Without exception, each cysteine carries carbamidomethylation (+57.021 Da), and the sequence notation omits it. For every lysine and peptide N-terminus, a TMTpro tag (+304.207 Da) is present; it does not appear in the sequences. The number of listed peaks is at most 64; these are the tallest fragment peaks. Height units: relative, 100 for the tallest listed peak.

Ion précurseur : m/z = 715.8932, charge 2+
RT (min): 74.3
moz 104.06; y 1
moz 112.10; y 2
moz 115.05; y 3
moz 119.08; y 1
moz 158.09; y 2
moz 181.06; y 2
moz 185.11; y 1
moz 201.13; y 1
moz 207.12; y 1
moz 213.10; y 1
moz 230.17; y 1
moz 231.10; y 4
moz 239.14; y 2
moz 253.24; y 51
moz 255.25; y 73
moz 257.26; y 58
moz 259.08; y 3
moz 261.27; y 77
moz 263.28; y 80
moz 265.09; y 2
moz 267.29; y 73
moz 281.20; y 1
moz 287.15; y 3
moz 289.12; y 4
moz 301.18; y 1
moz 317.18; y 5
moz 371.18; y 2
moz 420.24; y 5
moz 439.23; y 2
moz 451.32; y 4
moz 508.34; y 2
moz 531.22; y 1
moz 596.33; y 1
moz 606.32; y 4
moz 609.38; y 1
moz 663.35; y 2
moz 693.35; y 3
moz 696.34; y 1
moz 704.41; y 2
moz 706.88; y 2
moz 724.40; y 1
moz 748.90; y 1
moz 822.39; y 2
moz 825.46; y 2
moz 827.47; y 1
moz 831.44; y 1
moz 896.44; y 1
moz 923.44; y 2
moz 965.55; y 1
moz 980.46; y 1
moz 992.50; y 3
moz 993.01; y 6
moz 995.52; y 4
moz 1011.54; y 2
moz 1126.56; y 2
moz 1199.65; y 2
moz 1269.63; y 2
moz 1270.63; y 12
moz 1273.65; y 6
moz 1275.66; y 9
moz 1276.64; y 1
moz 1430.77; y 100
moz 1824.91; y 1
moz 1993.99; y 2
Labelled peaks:
451.32 y1 +K
508.34 y2 +G
609.38 y3 +T
825.46 y5 +SE
1011.54 y6 +W
420.24 b1 +D
606.32 b2 +W
693.35 b3 +S
822.39 b4 +E
923.44 b5 +T
980.46 b6 +G
706.88 precursor-H2O++
1430.77 precursor
Proposed sequence: DWSETGK
Certainty: 90%
Modified residues: only the fixed ones; Mass error: +1.4 ppm; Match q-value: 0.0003; Measured neutral mass: 1429.772 Da

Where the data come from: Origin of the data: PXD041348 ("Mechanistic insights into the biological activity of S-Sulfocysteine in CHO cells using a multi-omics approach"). The biological material was derived from Cricetulus griseus. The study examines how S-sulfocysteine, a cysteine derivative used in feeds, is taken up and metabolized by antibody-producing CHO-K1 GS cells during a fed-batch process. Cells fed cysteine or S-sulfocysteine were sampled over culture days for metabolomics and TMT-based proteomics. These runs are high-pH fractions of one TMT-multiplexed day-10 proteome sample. Experimental condition: run type: fraction series; strain: CHO-K1 GS; material: cells; extract: tryptic peptides, high pH reversed-phase fraction; fraction: fraction 2. Cleaved with trypsin. The experiment used timsTOF Pro as its mass spectrometer.